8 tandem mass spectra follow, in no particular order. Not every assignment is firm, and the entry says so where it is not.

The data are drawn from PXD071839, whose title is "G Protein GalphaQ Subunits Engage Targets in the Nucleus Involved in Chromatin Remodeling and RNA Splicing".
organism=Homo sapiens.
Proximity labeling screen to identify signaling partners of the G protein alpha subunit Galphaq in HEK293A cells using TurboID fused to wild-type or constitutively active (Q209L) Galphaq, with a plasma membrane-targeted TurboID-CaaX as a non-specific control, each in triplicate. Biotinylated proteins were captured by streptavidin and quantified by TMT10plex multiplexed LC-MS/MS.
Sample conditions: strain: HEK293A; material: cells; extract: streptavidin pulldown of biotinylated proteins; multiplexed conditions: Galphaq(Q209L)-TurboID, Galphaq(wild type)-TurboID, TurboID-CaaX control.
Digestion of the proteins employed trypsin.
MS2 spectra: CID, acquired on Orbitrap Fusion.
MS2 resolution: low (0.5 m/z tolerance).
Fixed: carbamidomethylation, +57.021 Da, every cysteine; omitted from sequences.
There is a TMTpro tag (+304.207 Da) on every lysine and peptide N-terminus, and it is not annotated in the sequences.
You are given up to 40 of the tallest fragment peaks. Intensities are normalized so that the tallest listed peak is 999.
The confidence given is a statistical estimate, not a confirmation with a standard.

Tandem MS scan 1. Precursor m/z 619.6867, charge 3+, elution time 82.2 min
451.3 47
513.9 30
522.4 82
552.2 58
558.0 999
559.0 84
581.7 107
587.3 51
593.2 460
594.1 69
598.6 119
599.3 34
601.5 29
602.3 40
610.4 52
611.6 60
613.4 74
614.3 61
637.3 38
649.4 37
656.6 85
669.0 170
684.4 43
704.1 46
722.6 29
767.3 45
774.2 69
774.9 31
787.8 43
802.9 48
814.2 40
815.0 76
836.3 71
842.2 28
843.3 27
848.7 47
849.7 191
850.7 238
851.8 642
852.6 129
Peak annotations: -
Sequence: unknown
Observed mass: 1856.038 Da

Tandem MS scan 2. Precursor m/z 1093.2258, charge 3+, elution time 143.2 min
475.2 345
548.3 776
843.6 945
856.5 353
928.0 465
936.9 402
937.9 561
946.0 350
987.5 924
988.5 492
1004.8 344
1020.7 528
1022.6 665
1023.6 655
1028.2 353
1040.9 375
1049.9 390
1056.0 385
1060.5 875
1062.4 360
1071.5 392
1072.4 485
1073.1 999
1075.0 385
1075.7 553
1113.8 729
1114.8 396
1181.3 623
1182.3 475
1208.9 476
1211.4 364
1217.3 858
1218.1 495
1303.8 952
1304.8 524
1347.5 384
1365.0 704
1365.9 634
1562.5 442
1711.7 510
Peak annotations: 1211.4 -> y(19)(2+), 856.5 -> b(5)
Sequence: LEHGDGGILDLDDILCDVADDKDR
Confidence: very low, 30%
Next best: CHVPHTPGTAAEWPGRLCLSRESVVR as its M+1 isotope - very low, 5%; something unlisted - medium, 65%
Another sequence also explains some of the peaks.
Observed mass: 3276.656 Da

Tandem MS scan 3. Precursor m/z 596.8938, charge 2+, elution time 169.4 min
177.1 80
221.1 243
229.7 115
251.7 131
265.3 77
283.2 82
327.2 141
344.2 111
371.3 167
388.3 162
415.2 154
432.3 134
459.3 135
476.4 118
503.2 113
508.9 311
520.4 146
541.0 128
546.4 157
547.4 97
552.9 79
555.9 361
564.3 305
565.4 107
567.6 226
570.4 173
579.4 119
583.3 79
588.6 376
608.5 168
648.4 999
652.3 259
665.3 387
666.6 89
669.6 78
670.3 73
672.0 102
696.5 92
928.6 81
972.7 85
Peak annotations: -
Sequence: unknown
Observed mass: 1191.773 Da

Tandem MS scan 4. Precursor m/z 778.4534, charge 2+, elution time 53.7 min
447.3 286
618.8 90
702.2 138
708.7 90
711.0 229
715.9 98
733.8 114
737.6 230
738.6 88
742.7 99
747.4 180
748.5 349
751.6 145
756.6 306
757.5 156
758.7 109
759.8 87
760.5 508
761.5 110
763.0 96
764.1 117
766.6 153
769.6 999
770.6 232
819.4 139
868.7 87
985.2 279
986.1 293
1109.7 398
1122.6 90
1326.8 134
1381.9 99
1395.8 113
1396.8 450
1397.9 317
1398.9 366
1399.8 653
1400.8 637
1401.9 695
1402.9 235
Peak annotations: 447.3 -> y(5), 748.5 -> y(8), 819.4 -> y(9), 737.6 -> b(1), 1109.7 -> b(5), 1381.9 -> b(9), 769.6 -> p-H2O(2+), 738.6 -> b(1) iso1
Sequence: KATAEGSAGR
Confidence: medium, 65%
Next best: something unlisted - very low, 35%
Observed mass: 1554.892 Da

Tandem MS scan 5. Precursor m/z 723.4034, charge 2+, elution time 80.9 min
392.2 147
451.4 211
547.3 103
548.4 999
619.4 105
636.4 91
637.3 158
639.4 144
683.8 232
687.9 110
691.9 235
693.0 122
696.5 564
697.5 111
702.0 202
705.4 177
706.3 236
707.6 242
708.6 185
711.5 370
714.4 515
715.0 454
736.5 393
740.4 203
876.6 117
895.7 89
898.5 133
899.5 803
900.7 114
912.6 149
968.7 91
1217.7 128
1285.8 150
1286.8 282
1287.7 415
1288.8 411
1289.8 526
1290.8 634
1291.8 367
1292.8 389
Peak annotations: -
Sequence: not identified
Observed mass: 1444.792 Da

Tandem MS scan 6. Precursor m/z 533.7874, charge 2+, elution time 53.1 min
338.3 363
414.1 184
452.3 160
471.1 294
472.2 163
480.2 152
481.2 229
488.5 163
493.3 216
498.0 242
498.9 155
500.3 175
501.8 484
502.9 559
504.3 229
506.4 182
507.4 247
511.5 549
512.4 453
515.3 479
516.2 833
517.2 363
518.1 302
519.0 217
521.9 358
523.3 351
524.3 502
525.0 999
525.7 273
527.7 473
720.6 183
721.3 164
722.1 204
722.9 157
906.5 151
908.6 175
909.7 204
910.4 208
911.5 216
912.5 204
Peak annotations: -
Sequence: no peptide assigned
Observed mass: 1065.560 Da

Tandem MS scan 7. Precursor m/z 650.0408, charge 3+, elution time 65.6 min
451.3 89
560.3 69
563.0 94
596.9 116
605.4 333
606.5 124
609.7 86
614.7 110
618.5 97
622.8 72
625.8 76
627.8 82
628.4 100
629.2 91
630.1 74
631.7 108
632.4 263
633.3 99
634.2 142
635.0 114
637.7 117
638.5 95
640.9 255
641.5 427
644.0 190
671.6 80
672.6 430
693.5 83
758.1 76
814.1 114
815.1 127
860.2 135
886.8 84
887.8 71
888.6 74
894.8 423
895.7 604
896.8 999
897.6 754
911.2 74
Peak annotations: 451.3 -> y(1), 605.4 -> y(3), 563.0 -> y(5)(2+), 693.5 -> y(8)(2+), 758.1 -> y(9)(2+), 911.2 -> b(6), 672.6 -> b(7)(2+), 632.4 -> b(3)-H2O, 633.3 -> b(3)-H2O iso1
Sequence: EESSSSKPGK
Confidence: medium, 75%
Next best: something unlisted - very low, 25%
Observed mass: 1947.101 Da

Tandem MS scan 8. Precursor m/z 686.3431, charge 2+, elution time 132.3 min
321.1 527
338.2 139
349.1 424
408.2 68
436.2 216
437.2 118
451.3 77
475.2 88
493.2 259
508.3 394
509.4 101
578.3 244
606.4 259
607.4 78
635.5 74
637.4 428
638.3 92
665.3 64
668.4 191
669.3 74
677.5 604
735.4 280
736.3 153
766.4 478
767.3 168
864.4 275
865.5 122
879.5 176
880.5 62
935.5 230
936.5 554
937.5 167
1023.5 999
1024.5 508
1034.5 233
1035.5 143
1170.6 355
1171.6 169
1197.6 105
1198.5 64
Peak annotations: -
Sequence: unassigned
Observed mass: 1370.672 Da